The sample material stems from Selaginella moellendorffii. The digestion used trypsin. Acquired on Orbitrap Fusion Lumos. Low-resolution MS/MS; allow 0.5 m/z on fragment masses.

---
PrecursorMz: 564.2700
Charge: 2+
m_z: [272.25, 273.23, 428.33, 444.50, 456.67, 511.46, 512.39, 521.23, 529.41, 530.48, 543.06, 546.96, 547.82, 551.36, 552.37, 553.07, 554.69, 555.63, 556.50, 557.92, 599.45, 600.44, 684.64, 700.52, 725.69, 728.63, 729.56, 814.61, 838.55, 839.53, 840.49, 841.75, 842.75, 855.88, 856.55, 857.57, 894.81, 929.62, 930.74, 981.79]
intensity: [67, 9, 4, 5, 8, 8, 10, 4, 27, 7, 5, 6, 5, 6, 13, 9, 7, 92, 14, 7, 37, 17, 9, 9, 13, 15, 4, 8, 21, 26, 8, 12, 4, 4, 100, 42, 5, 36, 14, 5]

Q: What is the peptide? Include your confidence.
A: VVDNTPDDPR
Estimated probability: 99%
Not ruled out: -

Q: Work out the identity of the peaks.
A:
  856.55 b8+
  555.63 parent-H2O++
  272.25 y2+
  857.57 b8+ isotope
  599.45 y5+
  929.62 y8+
  529.41 b5+
  839.53 b8-NH3+
  838.55 b8-H2O+
  600.44 y5+ isotope
  930.74 y8+ isotope
  512.39 b5-NH3+
  700.52 y6+
  814.61 y7+
  511.46 b5-H2O+
  840.49 b8-NH3+ isotope
  530.48 b5+ isotope
  428.33 b4+

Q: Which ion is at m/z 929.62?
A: m/z 929.62 is due to y8+, that is, the last 8 residues (DNTPDDPR), charge 1+.